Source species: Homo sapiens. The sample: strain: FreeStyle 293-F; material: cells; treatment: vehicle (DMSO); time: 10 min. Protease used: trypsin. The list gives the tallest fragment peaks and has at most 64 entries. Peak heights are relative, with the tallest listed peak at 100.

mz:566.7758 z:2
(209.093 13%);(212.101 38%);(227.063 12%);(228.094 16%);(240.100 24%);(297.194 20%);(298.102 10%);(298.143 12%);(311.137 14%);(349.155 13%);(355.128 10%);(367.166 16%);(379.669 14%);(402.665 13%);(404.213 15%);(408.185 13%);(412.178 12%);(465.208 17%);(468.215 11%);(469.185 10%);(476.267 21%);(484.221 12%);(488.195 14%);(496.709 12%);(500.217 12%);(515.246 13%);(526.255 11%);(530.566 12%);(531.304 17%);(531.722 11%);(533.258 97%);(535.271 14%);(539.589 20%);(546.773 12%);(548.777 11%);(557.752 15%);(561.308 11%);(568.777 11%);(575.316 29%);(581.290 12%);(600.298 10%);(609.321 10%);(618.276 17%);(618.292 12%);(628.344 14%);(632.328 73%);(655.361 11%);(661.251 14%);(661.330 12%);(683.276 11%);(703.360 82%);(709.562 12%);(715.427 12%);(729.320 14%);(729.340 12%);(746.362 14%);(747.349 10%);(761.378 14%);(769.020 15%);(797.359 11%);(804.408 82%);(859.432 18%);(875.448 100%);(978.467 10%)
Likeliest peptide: [+57.0215]-EAATAVEQEK, speculative; alternatively E[+57.0215]AATAVEQEK, speculative
Measured neutral mass: 1131.537 Da
Peak annotations (best match): {"404.213": "y3", "533.258": "y4", "632.328": "y5", "703.360": "y6", "804.408": "y7", "875.448": "y8", "600.298": "b6", "729.340": "b7", "515.246": "y4-H2O", "240.100": "b2-H2O", "311.137": "b3-H2O", "412.178": "b4-H2O"}